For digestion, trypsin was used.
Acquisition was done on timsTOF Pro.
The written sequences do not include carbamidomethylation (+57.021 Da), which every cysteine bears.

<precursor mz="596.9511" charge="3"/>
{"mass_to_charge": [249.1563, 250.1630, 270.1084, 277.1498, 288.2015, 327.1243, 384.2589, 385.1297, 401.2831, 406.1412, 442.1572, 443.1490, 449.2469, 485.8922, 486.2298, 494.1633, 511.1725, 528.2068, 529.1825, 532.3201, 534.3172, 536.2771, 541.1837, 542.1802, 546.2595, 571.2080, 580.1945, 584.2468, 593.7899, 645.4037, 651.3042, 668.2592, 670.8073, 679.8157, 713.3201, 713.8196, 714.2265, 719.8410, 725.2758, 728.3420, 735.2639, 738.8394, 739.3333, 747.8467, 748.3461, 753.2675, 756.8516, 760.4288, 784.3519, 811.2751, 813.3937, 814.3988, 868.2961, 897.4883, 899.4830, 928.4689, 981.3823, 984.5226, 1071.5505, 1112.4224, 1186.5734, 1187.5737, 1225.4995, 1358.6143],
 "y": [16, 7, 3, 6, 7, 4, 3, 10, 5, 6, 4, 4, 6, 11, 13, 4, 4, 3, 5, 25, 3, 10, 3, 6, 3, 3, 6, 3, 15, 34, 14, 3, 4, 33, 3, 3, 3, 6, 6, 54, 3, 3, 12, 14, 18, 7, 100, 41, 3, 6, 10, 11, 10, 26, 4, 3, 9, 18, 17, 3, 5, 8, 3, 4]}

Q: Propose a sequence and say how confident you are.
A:
* YLGPGDDSSHDLMLLR (prob. 99%)

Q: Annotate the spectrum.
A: a2 at 249.16, b2 at 277.15, y2 at 288.20, int GPGD at 327.12, y3-NH3 at 384.26, int PGDD at 385.13, y3 at 401.28, y7++ at 449.25, y13+++ at 485.89, y13+++ M+1 at 486.23, y4 at 532.32, y9++ at 536.28, y10++ at 593.79, y5 at 645.40, y11++ at 651.30, y12-H2O++ at 670.81, y12++ at 679.82, y13++ at 728.34, y14-H2O++ at 747.85, y14-NH3++ at 748.35, y14++ at 756.85, y6 at 760.43, y15++ at 813.39, y7 at 897.49, y8 at 984.52, y9 at 1071.55, y10 at 1186.57, y12 at 1358.61